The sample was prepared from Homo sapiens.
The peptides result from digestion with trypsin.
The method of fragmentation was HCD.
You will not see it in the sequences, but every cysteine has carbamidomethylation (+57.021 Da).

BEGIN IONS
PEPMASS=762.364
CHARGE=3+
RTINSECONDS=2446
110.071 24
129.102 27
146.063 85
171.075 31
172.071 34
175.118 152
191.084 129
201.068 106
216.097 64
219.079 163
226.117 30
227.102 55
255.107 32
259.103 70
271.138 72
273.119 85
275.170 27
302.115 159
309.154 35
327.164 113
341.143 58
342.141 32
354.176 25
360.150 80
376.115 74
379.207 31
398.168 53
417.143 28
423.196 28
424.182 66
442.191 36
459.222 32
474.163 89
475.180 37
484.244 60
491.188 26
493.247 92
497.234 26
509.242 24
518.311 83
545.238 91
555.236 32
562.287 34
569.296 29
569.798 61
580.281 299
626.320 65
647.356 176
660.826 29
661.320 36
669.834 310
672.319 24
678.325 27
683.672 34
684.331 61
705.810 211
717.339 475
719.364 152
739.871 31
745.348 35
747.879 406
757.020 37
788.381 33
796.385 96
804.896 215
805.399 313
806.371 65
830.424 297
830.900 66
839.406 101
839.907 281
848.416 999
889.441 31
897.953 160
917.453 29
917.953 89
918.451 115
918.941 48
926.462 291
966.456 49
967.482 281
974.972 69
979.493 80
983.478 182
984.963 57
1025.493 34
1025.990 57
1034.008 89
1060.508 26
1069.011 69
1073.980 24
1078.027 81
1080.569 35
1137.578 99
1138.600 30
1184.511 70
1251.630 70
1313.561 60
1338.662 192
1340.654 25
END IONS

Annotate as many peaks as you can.
mz,ion
175.118,y1 +R
379.207,y3 +GF
493.247,y4 +N
580.281,y5 +S
717.339,y6 +H
830.424,y7 +L
967.482,y8 +H
484.244,y8^2+
1080.569,y9 +L
1137.578,y10 +G
569.296,y10^2+
1251.630,y11 +N
626.320,y11^2+
1338.662,y12 +S
669.834,y12^2+
719.364,y13^2+ +V
747.879,y14^2+ +G
804.896,y15^2+ +N
848.416,y16^2+ +S
897.953,y17^2+ +V
926.462,y18^2+ +G
983.478,y19^2+ +N
1034.008,y20^2+ +T
219.079,b2 +MS
491.188,b5 +TNG
660.826,y12-18^2+
661.320,y12-17^2+
796.385,y15-17^2+
839.406,y16-18^2+
839.907,y16-17^2+
889.441,y17-17^2+
917.453,y18-18^2+
917.953,y18-17^2+
974.972,y19-17^2+
1025.493,y20-17^2+
1069.011,y21-17^2+
201.068,b2-18
302.115,b3-18
417.143,b4-17
474.163,b5-17
191.084,a2
172.071,int(NG)
216.097,int(TN)
255.107,int(TNG-18)
259.103,int(SNG)
271.138,int(NGV)
273.119,int(TNG)
360.150,int(STNG)
110.071,immonium H
805.399,y15^2+ 13C
918.451,y18-17^2+ 13C
1025.990,y20-17^2+ 13C

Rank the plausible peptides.
MSTNGVSNGVSNGLHLHSNGFR (99%)

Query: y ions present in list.
y1, y3, y4, y5, y6, y7, y8, y9, y10, y11, y12, y13, y14, y15, y16, y17, y18, y19 and y20.